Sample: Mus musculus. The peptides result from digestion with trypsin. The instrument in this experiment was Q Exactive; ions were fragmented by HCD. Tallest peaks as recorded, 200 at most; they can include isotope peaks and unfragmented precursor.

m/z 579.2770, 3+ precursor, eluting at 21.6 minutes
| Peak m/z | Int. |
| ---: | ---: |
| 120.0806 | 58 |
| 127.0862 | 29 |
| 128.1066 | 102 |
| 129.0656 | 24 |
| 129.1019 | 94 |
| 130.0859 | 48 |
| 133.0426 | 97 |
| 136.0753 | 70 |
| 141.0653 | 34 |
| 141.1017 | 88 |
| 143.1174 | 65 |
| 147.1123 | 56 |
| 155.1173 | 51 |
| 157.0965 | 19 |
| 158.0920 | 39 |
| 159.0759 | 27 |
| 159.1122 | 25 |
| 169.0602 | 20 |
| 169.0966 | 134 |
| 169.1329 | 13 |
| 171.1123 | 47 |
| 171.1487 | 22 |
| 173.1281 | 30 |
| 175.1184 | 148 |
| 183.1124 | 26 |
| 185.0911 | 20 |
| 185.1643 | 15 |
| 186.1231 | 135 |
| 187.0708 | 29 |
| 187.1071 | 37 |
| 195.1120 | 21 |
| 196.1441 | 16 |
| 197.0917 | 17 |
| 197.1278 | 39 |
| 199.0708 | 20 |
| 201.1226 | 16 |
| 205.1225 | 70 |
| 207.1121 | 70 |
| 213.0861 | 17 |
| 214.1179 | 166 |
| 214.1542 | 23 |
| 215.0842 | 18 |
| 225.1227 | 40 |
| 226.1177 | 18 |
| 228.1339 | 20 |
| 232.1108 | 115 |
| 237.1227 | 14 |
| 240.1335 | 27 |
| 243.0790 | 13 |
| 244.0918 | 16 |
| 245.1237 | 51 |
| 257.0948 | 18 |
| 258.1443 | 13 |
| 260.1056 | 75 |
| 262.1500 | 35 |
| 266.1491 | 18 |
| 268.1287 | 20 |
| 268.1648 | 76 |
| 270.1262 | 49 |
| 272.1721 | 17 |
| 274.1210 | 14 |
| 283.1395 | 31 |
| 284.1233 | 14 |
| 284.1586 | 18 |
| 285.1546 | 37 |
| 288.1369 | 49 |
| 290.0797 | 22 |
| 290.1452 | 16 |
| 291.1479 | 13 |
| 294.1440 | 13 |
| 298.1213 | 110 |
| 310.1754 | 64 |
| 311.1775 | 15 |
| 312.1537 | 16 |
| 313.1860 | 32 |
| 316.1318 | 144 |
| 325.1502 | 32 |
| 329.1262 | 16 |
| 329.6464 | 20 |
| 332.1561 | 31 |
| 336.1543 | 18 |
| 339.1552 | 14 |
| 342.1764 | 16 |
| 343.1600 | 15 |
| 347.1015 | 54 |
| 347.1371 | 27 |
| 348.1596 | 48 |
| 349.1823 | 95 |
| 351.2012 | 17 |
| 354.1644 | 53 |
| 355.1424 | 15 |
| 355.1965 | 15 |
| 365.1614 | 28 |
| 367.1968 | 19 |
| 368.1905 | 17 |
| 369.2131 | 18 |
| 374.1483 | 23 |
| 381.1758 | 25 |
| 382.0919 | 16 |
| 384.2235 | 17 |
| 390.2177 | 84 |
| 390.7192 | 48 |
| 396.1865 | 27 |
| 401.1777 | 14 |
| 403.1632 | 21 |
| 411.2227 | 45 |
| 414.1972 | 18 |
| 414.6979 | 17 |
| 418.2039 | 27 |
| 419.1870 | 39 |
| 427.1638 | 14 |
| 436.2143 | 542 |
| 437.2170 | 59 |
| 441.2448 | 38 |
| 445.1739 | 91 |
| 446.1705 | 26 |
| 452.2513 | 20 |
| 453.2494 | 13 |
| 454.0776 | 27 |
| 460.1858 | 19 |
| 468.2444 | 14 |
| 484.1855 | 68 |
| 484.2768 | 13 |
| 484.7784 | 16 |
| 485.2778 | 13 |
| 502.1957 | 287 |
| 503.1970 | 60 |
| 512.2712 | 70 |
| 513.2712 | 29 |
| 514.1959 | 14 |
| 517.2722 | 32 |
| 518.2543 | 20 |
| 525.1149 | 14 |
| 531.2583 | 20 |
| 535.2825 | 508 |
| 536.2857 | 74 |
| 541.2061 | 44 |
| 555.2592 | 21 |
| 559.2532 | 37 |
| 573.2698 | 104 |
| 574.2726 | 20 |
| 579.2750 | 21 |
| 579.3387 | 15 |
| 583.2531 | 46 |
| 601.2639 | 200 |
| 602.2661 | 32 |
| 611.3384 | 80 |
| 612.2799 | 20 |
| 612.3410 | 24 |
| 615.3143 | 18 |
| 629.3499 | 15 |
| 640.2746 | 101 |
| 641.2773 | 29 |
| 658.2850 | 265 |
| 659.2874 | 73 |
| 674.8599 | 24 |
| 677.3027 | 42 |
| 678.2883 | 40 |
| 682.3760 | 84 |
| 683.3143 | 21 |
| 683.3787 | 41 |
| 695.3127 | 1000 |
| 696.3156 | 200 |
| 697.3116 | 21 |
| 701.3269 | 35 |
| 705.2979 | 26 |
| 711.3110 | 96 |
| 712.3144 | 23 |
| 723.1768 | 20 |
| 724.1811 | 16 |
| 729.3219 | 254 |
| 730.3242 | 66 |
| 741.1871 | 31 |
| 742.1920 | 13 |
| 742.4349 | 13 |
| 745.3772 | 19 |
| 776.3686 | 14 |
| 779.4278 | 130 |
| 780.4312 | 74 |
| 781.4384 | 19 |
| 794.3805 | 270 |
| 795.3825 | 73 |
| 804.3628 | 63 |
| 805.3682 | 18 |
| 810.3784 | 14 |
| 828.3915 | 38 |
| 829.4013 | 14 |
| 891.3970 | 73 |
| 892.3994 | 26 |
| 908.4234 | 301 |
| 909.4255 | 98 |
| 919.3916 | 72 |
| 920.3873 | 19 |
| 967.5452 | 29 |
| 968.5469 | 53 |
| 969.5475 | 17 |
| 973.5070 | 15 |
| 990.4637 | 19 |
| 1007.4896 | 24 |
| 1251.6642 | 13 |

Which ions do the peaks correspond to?
y1 175.1184; y2 262.1500; y3 349.1823; y4 436.2143; y5 535.2825; y6 695.3127; y6^2 348.1596; y7 794.3805; y8 908.4234; y9 1007.4896; b2 316.1318; b3 445.1739; b4 502.1957; b5 601.2639; b6 658.2850; b7 729.3219; b8 828.3915; y1-NH3 158.0920; y2-NH3 245.1237; y3-NH3 332.1561; y4-H2O 418.2039; y4-NH3 419.1870; y5-H2O 517.2722; y5-NH3 518.2543; y6-H2O 677.3027; y6-NH3 678.2883; y6-H2O^2 339.1552; y7-H2O 776.3686; y8-NH3 891.3970; y9-NH3 990.4637; y10-NH3^2 531.2583; b2-H2O 298.1213; b3-H2O 427.1638; b4-H2O 484.1855; b5-H2O 583.2531; b6-H2O 640.2746; b7-H2O 711.3110; b8-H2O 810.3784; a1 128.1066; a2 288.1369; a7 701.3269; prec-H2O^3 573.2698; prec^3 579.2750; internal GA 129.0656; internal GV-CO 129.1019; internal AV-CO 143.1174; internal GV 157.0965; internal EG-CO 159.0759; internal VS-CO 159.1122; internal EG-H2O 169.0602; internal VS-H2O 169.0966; internal AV 171.1123; internal VN-CO 186.1231; internal EG 187.0708; internal VS 187.1071; internal VN 214.1179; internal VGA 228.1339; internal VC[Carbamidomethyl]-CO 232.1108; internal VC[Carbamidomethyl] 260.1056; internal AVN 285.1546; internal C[Carbamidomethyl]E 290.0797; internal VNV 313.1860; internal C[Carbamidomethyl]VS-H2O 329.1262; internal GAVN 342.1764; internal EGVG 343.1600; internal C[Carbamidomethyl]EG 347.1015; internal C[Carbamidomethyl]VS 347.1371; internal NVC[Carbamidomethyl] 374.1483; internal AVNV 384.2235; internal C[Carbamidomethyl]EGV 446.1705; C(cam) immonium 133.0426; y4 iso1 437.2170; b4 iso1 503.1970; y5 iso1 536.2857; b5 iso1 602.2661; b6-H2O iso1 641.2773; b6 iso1 659.2874; y6 iso1 696.3156; b7-H2O iso1 712.3144; b7 iso1 730.3242; y7 iso1 795.3825; b8 iso1 829.4013; y8-NH3 iso1 892.3994; y8 iso1 909.4255

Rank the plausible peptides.
[Acetyl]-LC[Carbamidomethyl]EGVGAVNVC[Carbamidomethyl]VSSSR
ID confidence: 90%